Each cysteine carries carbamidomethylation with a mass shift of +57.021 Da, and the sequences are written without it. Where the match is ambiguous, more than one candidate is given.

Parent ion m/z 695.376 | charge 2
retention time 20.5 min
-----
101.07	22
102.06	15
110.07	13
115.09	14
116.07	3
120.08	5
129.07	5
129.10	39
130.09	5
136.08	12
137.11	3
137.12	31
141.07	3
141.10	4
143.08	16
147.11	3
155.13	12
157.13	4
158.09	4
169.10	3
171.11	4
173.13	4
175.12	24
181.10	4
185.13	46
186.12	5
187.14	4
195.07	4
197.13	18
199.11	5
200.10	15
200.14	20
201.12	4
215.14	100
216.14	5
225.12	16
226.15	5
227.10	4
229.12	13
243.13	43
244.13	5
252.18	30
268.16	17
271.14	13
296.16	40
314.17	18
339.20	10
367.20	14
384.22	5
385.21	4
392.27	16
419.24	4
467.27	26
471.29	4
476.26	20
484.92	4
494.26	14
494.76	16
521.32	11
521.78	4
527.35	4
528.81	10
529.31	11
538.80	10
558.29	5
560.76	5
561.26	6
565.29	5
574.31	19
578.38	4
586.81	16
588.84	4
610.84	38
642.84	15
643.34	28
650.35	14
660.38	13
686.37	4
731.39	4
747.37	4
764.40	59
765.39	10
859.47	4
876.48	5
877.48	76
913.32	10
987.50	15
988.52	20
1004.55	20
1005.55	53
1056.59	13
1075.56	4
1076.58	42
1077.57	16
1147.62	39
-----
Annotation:
| m/z | ion |
|---|---|
| 185.13 | y1 +R[+10.0083] |
| 392.27 | y3 +AK[+8.0142] |
| 521.32 | y4 +E |
| 650.35 | y5 +E |
| 764.40 | y6 +N |
| 877.48 | y7 +L |
| 1005.55 | y8 +Q |
| 1076.58 | y9 +A |
| 538.80 | y9++ |
| 1147.62 | y10 +A |
| 574.31 | y10++ |
| 243.13 | b2 +EL |
| 314.17 | b3 +A |
| 385.21 | b4 +A |
| 747.37 | y6-NH3 |
| 859.47 | y7-H2O |
| 988.52 | y8-NH3 |
| 494.26 | y8-H2O++ |
| 494.76 | y8-NH3++ |
| 225.12 | b2-H2O |
| 296.16 | b3-H2O |
| 367.20 | b4-H2O |
| 102.06 | a1 |
| 215.14 | a2 |
| 686.37 | prec-H2O++ |
| 115.09 | internal AA-CO |
| 143.08 | internal AA |
| 200.10 | internal AQ |
| 271.14 | internal AAQ |
| 384.22 | internal LAAQ |
| 101.07 | imm(Q) |
Candidates:
- ELAAQLNEEAK[+8.0142]R[+10.0083], probability 0.99
Formula: C45[13C]12H98N12[15N]6O21
Theoretical neutral mass: 1388.7379 Da
Bonds covered: 9 of 11
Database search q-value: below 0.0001
Species: Homo sapiens

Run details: The sample was taken from Homo sapiens. SILAC-labelled 293T nuclear extract; pull-down with biotinylated H2A or H2AK119ub1 mononucleosomes on streptavidin beads; light and heavy eluates combined, in-gel digested; nano-LC-MS/MS on Easy nLC 1000 with Q Exactive. Recorded for this sample: strain: HEK293T; material: nuclear extract pull-down; extract: mononucleosome pull-down, in-gel digest; bait: H2AK119ub1 mononucleosome and unmodified H2A mononucleosome mixed. Digestion was done with trypsin. Instrument: Q Exactive (fragmentation by HCD).